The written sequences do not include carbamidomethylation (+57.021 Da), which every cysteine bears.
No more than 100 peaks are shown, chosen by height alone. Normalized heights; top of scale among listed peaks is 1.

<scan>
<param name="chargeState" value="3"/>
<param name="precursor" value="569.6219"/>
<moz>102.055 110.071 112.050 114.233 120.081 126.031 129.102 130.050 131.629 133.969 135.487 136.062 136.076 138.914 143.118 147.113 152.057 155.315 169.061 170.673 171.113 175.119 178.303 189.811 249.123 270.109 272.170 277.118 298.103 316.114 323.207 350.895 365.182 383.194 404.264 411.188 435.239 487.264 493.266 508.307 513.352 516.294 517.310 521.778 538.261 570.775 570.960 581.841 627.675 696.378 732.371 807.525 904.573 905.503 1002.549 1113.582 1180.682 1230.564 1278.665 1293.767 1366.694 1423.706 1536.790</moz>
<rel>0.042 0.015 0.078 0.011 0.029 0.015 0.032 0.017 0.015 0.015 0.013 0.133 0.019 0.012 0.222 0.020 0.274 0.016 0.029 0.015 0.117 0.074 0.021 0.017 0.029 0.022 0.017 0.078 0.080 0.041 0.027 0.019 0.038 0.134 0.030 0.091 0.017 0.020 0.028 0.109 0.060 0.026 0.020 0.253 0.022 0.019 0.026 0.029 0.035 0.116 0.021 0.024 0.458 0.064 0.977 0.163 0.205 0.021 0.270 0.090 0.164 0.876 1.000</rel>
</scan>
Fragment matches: 102.055 is a1; 120.081 is immonium F; 169.061 is b2-H2O; 175.119 is y1; 249.123 is internal FE-CO; 277.118 is internal FE; 298.103 is b3-H2O; 316.114 is b3; 323.207 is internal PPK; 404.264 is y7-H3PO4++; 411.188 is b4-H2O; 493.266 is y8-NH3++; 513.352 is y4; 517.310 is y9-H3PO4++; 696.378 is y11++; 807.525 is y7-H3PO4; 904.573 is y8-H3PO4; 905.503 is y7; 1002.549 is y8; 1113.582 is y9-H2O; 1180.682 is y10-H3PO4; 1278.665 is y10; 1293.767 is y11-H3PO4
Proposed peptide: EGEIFEPPKS[Phospho]PIKR
How sure: 99%
Molecular formula: C74H120N19O25P
Mass error: -0.1 ppm
Intensity explained: 43%
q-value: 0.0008
Source protein: Phospholipid/glycerol acyltransferase domain-containing protein (A0A913X8Z4)
Residues: 68-81
Organism: Exaiptasia diaphana
Neutral mass: 1705.844 Da
Order taken from the database: E1-E3, F5-E6, P8-S10, P11-K13

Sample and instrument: Sample source (organism): Exaiptasia diaphana. Sample conditions: material: whole anemones; extract: TiO2 phosphopeptide enrichment after high pH fractionation. The proteins underwent trypsin digestion. Where isotope peaks gave a fragment's charge, it was converted to its singly charged m/z.